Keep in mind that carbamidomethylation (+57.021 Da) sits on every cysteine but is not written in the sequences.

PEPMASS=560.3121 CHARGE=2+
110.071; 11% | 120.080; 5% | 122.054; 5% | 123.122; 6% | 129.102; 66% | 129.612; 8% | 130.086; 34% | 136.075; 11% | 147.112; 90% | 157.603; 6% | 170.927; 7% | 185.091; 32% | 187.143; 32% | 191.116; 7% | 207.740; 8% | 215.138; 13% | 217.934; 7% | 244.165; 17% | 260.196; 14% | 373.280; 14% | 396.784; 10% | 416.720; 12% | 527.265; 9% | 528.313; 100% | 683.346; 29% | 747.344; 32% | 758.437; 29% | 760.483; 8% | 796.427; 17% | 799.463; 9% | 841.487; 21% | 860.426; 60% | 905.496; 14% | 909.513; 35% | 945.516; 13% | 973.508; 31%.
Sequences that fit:
* TLM(+15.99)GRGDIIK | secure, 99%
Formula: C47H86N14O15S | Intensity explained: 73% | Backbone bonds with an ion: 4 of 9 | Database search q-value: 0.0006 | Protein match: 4Fe-4S ferredoxin, iron-sulfur binding domain protein (Fjoh_1635, A5FJF2) | Location: 698-707 | Stretches of unproven order: T1-L2, M3-D7
Peak identities:
parent-CH4SO++: 528.313
y1: 147.112
y1-H2O: 129.102
b8: 860.426
b9-CH4SO: 909.513
y1-NH3: 130.086
a2: 187.143
b7: 747.344
b9: 973.508
b7-CH4SO: 683.346
y8-CH4SO: 841.487
b8-CH4SO: 796.427
y3: 373.280
y2: 260.196
a9: 945.516
b2: 215.138

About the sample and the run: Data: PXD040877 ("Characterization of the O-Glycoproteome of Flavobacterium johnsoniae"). Organism(s): Flavobacterium johnsoniae UW101. The sample: strain: UW101; extract: SDS-PAGE gel bands, trypsin digest. enzyme=trypsin. Tandem mass spectra were obtained on Orbitrap Fusion Lumos.